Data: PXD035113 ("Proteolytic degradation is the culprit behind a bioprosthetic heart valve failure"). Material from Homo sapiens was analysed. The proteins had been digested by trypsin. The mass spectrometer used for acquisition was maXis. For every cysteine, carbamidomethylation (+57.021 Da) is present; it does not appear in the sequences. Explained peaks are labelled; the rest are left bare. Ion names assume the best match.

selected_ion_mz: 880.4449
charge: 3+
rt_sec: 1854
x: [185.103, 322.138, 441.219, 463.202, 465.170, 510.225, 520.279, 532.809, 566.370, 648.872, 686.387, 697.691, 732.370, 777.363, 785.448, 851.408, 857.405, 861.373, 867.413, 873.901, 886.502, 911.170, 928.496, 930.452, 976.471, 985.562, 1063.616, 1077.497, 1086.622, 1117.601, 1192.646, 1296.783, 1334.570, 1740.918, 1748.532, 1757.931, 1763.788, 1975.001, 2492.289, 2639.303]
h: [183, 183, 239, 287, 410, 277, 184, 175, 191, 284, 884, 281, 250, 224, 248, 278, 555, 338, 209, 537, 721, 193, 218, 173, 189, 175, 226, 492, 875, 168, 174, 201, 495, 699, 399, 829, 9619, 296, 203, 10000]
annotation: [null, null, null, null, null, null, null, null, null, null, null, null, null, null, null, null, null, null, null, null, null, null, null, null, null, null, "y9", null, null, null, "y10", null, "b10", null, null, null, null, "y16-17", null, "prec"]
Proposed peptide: NFRTEHYEEQIEAFKSIIQEK (low, 60%)
Observed mass: 2638.313 Da